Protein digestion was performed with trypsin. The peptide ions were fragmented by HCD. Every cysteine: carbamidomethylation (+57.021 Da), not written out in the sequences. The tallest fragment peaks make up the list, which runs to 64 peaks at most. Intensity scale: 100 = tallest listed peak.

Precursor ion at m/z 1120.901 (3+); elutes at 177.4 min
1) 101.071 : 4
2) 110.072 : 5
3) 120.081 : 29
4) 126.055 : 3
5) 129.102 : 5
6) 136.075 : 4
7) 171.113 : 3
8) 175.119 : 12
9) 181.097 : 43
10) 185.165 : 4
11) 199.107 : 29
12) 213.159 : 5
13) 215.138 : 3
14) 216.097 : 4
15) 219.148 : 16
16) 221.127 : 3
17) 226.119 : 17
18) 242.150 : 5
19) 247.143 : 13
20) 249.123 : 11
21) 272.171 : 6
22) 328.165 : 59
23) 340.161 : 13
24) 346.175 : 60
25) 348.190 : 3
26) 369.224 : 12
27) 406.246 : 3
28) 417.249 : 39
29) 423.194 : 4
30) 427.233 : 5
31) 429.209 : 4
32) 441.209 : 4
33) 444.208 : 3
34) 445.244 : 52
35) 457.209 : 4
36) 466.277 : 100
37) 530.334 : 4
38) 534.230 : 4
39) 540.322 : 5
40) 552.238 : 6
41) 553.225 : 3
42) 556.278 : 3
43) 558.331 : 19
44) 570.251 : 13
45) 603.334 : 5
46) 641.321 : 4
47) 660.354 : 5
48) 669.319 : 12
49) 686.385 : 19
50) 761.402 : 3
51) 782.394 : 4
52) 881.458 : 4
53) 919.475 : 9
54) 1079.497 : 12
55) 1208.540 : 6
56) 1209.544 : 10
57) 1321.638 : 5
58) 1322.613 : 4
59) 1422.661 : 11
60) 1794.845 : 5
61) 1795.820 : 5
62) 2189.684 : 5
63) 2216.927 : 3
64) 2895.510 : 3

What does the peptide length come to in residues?
The peptide is 31 residues long.

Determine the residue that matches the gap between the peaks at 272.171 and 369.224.
A gap of 97.053 fits proline (P), residue mass 97.053.

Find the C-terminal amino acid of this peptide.
Arginine, written R.

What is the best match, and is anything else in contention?
1. PTFVIQPQNTEVLVGESVTLECSATGHPPPR, confident

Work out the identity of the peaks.
101.071: immonium Q, 110.072: immonium H, 120.081: immonium F, 171.113: a2+, 175.119: y1+, 181.097: b2-H2O+, 185.165: int(VI-CO), 199.107: b2+, 213.159: int(VI), 215.138: int(TL), 216.097: int(NT), 219.148: int(FV-CO), 221.127: int(TF-CO), 226.119: int(QP), 242.150: int(IQ), 247.143: int(FV), 249.123: int(TF), 272.171: y2+, 328.165: b3-H2O+, 340.161: int(PQN), 346.175: b3+, 348.190: int(TFV), 369.224: y3+, 417.249: a4+, 427.233: b4-H2O+, 441.209: int(PQNT), 444.208: int(NTEV), 445.244: b4+, 466.277: y4+, 530.334: a5+, 540.322: b5-H2O+, 558.331: b5+, 570.251: int(PQNTE), 603.334: y5+, 660.354: y6+, 669.319: int(PQNTEV), 686.385: b6+, 761.402: y7+, 919.475: y9+, 1079.497: y10+, 1208.540: y11+, 1321.638: y12+, 1422.661: y13+, 1794.845: y17+

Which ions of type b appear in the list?
b2, b3, b4, b5 and b6.

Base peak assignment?
That peak, m/z 466.277, is y4+: the last 4 residues (PPPR), charge 1+.

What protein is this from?
Peroxidasin homolog (PXDN, Q92626), residues 342 to 372.